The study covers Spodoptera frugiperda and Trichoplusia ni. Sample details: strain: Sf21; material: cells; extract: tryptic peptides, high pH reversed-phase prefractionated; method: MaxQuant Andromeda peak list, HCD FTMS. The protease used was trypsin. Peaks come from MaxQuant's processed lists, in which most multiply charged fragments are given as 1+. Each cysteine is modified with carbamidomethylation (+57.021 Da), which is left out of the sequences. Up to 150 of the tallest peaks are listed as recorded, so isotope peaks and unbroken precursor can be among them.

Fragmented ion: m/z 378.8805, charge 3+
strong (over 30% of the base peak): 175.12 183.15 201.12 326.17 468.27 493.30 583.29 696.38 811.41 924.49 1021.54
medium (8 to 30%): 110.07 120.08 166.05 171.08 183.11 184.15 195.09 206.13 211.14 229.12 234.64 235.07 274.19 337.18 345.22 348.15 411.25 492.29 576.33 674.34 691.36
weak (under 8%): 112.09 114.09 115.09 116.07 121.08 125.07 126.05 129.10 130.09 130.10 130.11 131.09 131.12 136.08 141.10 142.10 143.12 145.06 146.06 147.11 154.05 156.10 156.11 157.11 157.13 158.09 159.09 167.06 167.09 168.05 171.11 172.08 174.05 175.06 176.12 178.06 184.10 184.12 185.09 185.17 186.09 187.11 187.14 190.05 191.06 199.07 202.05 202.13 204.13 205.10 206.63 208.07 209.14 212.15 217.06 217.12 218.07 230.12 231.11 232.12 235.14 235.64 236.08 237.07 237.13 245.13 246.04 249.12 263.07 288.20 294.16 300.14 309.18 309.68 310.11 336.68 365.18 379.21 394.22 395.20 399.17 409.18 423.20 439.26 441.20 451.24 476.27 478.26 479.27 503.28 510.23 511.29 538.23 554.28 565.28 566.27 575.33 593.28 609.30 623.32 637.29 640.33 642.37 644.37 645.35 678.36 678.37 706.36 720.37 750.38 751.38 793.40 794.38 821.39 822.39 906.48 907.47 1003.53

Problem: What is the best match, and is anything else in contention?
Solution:
- LPLDIDGHVR (near certain, 99%)

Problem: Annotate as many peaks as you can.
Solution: 110.07 (imm(H)) | 112.09 (imm(R-17)) | 157.11 (y1-18) | 158.09 (y1-17) | 159.09 (y1-17 iso1) | 167.09 (int(GH-28)) | 175.12 (y1) | 176.12 (y1 iso1) | 183.15 (a2) | 184.15 (a2 iso1) | 195.09 (int(GH)) | 201.12 (int(LD-28)) | 202.13 (int(LD-28) iso1) | 206.13 (y3^2) | 206.63 (y3^2 iso1) | 209.14 (int(HV-28)) | 211.14 (b2) | 212.15 (b2 iso1) | 229.12 (int(LD)) | 230.12 (int(LD) iso1) | 234.64 (y4^2) | 235.14 (y4^2 iso1) | 235.64 (y4^2 iso2) | 237.13 (int(HV)) | 274.19 (y2) | 294.16 (int(GHV)) | 310.11 (int(DGH)) | 326.17 (int(PLD)) | 394.22 (y3-17) | 409.18 (int(DGHV)) | 411.25 (y3) | 423.20 (int(IDGH)) | 439.26 (b4) | 451.24 (y4-17) | 468.27 (y4) | 554.28 (int(PLDID)) | 565.28 (y5-18) | 566.27 (y5-17) | 583.29 (y5) | 678.37 (y6-18) | 696.38 (y6) | 793.40 (y7-18) | 794.38 (y7-17) | 811.41 (y7) | 906.48 (y8-18) | 907.47 (y8-17) | 924.49 (y8) | 1003.53 (y9-18) | 1021.54 (y9)

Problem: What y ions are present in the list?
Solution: y1, y2, y3, y4, y5, y6, y7, y8 and y9.

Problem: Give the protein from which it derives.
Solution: SFRICE_003810 (SFRICE_003810, A0A2H1WPM4, Spodoptera frugiperda), residues 84 to 93 (other genes whose proteins hold it: 1).

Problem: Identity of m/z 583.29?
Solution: That's y5 at m/z 583.29, in other words the last 5 residues (DGHVR), charge 1+.